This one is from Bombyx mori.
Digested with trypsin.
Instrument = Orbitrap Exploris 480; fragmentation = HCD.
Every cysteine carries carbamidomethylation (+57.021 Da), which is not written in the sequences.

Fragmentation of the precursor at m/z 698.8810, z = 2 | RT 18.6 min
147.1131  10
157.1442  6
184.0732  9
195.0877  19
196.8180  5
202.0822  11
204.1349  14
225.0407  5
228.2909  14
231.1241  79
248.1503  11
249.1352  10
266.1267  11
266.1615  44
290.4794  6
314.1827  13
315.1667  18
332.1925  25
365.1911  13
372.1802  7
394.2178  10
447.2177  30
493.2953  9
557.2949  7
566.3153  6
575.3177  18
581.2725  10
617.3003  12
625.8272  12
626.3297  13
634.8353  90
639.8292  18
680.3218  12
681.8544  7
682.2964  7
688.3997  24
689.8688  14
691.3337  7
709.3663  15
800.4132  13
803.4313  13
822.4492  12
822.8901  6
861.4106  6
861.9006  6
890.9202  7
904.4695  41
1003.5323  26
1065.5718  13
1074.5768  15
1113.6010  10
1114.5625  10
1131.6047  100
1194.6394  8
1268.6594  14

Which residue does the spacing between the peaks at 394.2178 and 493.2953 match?
Gap 99.0775: valine (V), residue mass 99.0684.

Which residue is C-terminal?
Lysine, i.e. K.

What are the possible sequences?
KHGAVTDIKDQGK (99%)

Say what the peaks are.
ion	m/z
y1	147.1131
internal-HG	195.0877
y2	204.1349
b2-H2O	248.1503
b2-NH3	249.1352
internal-HGA	266.1267
b2	266.1615
y3-H2O	314.1827
y3-NH3	315.1667
y3	332.1925
internal-HGAV	365.1911
b4	394.2178
y4	447.2177
b5	493.2953
y5-H2O	557.2949
y5	575.3177
b12 2+	625.8272
y12-NH3 2+	626.3297
y12 2+	634.8353
y6	688.3997
precursor-H2O 2+	689.8688
b7	709.3663
y7	803.4313
b8	822.4492
y8	904.4695
y9	1003.5323
b10	1065.5718
y10	1074.5768
y11-H2O	1113.6010
y11-NH3	1114.5625
y11	1131.6047
y12	1268.6594

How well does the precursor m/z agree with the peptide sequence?
Computed m/z 698.8808, giving +0.3 ppm error.